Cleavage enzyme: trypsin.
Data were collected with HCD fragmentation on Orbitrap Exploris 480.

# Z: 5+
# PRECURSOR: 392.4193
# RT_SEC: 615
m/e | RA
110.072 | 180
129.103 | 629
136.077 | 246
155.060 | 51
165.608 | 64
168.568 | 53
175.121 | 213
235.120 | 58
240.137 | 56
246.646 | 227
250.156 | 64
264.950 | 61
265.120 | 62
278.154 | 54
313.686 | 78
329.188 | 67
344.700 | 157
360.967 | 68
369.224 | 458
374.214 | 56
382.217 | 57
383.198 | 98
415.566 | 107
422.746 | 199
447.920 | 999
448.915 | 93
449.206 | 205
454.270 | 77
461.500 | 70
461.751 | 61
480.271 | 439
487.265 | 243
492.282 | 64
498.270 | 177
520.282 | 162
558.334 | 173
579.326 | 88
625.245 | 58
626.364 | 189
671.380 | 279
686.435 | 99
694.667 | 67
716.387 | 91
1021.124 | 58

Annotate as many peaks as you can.
mz,ion
175.121,y1
369.224,y3
498.270,y4
626.364,y5
313.686,y5 2+
382.217,y6 2+
480.271,y8 2+
558.334,y9 2+
415.566,y10 3+
671.380,y11 2+
447.920,y11 3+
520.282,b4
422.746,y7-H2O 2+
492.282,a4
579.326,internal PERPV
716.387,internal PERPVH
110.072,Imm-H
136.077,Imm-Y

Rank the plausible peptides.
{"VKEYPPERPVHKEPPR": 0.99}

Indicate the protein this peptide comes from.
4Fe-4S dicluster domain-containing protein (SAMN02745219_03545, A0A1M6MWH4, Desulfofundulus thermosubterraneus), residues 437 to 452.

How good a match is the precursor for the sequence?
The theoretical value, m/z 392.4180, yields a relative error of +3.4 ppm.

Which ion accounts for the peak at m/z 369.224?
The signal at m/z 369.224 is annotated y3: the last 3 residues (PPR), charge 1+.